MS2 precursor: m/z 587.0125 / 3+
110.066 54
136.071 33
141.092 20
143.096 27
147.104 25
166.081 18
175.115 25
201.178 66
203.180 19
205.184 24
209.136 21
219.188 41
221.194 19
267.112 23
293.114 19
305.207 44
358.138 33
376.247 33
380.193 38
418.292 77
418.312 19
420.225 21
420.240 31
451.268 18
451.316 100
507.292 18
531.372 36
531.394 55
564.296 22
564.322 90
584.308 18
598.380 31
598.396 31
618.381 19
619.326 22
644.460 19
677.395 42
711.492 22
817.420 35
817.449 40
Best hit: [+42.0106]-SNNIIEHVVLFK[+304.2054] (probable)
Modified residues: acetylation on the N-terminus and an iTRAQ 8-plex tag on K12; Chemical formula: C74[13C]7H131N20[15N]O22; Calculated mass: 1757.9983 Da; Error: +9.9 ppm; Intensity explained: 13%; Bond coverage: 4 of 11; Observed mass: 1758.016 Da
Fragment ions:
110.066 54 none
136.071 33 none
141.092 20 none
143.096 27 none
147.104 25 none
166.081 18 none
175.115 25 none
201.178 66 none
203.180 19 none
205.184 24 none
209.136 21 none
219.188 41 none
221.194 19 none
267.112 23 none
293.114 19 none
305.207 44 none
358.138 33 b3
376.247 33 none
380.193 38 none
418.292 77 none
418.312 19 none
420.225 21 none
420.240 31 none
451.268 18 none
451.316 100 y1
507.292 18 none
531.372 36 none
531.394 55 none
564.296 22 none
564.322 90 none
584.308 18 b5
598.380 31 y2
598.396 31 none
618.381 19 none
619.326 22 none
644.460 19 none
677.395 42 none
711.492 22 none
817.420 35 none
817.449 40 none

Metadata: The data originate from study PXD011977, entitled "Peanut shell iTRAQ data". Source organism: Arachis hypogaea. Recorded for this sample: run type: fraction series; material: shell; extract: high-pH reversed-phase peptide fraction; itraq channels: mixed treatment conditions. The proteins were cleaved with trypsin. Spectra were acquired on TripleTOF 5600.